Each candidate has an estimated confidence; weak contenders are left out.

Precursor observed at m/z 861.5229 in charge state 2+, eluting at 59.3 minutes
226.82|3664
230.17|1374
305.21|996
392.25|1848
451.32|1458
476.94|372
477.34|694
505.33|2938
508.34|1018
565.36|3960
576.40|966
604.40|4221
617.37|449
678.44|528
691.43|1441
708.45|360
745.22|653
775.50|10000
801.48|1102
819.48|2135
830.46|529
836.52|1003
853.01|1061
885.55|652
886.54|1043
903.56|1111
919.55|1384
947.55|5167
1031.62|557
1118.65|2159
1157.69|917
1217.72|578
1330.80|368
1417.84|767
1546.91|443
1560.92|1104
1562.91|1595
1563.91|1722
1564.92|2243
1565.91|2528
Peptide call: [+304.2071]-SLVSQQPLGGK[+304.2071]
Estimated confidence: 99%
Alternatives: none
Modifications: a TMTpro tag on the N-terminus and a TMTpro tag on K11 | Error: -1.2 ppm | Share of listed intensity explained: 71% | Backbone bonds with an ion: 10 of 10 | Source protein: DNA-directed RNA polymerase subunit beta (rpoB, Q6MJ09)
Assignments:
| m/z | ion |
|---|---|
| 451.32 | y1 |
| 508.34 | y2 |
| 565.36 | y3 |
| 678.44 | y4 |
| 775.50 | y5 |
| 903.56 | y6 |
| 1031.62 | y7 |
| 1118.65 | y8 |
| 1217.72 | y9 |
| 1330.80 | y10 |
| 392.25 | b1 |
| 505.33 | b2 |
| 604.40 | b3 |
| 691.43 | b4 |
| 819.48 | b5 |
| 947.55 | b6 |
| 1157.69 | b8 |
| 886.54 | y6-NH3 |
| 801.48 | b5-H2O |
| 477.34 | a2 |
| 576.40 | a3 |
| 919.55 | a6 |
| 853.01 | precursor-NH3++ |
| 305.21 | intact tag |

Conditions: Proteolysis was carried out with trypsin. Data acquired on Orbitrap Fusion Lumos.